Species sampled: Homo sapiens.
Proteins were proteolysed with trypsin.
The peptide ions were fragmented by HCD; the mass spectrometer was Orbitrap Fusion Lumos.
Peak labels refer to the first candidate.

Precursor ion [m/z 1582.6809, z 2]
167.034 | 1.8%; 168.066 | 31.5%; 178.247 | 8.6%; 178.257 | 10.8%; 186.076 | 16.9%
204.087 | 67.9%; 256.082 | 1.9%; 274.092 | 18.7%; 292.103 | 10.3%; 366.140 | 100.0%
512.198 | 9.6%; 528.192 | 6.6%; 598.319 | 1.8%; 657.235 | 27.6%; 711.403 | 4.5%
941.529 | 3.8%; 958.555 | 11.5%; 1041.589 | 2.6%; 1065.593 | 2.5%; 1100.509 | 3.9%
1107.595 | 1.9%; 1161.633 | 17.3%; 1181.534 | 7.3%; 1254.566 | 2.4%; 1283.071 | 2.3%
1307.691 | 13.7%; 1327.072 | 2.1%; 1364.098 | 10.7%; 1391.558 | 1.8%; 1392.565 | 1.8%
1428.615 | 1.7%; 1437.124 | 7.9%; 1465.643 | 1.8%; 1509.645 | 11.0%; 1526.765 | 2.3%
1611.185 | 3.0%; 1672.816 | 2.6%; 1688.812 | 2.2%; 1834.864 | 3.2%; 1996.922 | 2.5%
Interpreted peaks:
- ox HexHexNAc, 366.140
- ox HexNAc, 204.087
- ox HexNAc-2H2O, 168.066
- ox HexHexNAcNeuAc, 657.235
- ox NeuAc-H2O, 274.092
- Y1, 1161.633
- ox HexNAc-H2O, 186.076
- Y1+Fuc, 1307.691
- Y0, 958.555
- ox NeuAc, 292.103
- ox HexHexNAcFuc, 512.198
- ox Hex2HexNAc, 528.192
- b7, 711.403
- Y3, 1526.765
- Y4, 1688.812
- b6, 598.319
Matches:
#1 TPLTANITK with an N-glycan of about 2206 Da, composition not settled: fairly high
Precursor neutral mass: 3163.347 Da